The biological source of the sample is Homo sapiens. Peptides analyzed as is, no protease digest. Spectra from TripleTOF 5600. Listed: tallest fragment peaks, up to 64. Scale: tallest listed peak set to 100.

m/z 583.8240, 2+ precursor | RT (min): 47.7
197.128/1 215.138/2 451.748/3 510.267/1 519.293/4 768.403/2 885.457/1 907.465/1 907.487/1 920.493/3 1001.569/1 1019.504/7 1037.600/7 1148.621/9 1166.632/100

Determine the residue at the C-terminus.
F = phenylalanine.

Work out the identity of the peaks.
768.403: y6 | 1037.600: y8 +IR | 519.293: y8^2 | 451.748: b7^2 | 1001.569: b8 +V | 907.487: y7-NH3 | 510.267: b4-H2O | 885.457: b7-NH3 | 215.138: a2 | 1166.632: prec

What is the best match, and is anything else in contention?
EIREAFRVF, probability 0.99

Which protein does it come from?
Calmodulin-1 (CALM1, P0DP23), residues 85 to 93 (other genes whose proteins hold it: 1).

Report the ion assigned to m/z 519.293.
The signal at m/z 519.293 corresponds to y8^2, namely the last 8 residues (IREAFRVF), charge 2+.

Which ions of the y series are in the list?
y6 and y8.

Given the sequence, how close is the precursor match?
The theoretical value, m/z 583.8195, yields a relative error of +7.8 ppm.